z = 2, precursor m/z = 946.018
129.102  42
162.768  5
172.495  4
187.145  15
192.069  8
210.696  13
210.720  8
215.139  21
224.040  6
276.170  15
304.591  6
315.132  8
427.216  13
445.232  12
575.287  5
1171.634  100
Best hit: TLETFKPVNSGTLASLGR [uncertain]
Measured neutral mass: 1890.021 Da
Ion assignments:
* 1171.63 = y12+
* 215.14 = b2+ +TL
* 445.23 = b4+ +ET
* 427.22 = b4-H2O+
* 187.15 = a2+
* 276.17 = internal FK

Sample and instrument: The biological material was derived from Bacillus subtilis subsp. subtilis str. 168. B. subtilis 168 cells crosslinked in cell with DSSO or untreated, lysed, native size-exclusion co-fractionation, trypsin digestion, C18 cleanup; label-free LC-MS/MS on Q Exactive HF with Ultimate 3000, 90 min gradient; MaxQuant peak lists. Experimental condition: strain: 168. Protein cleavage by trypsin.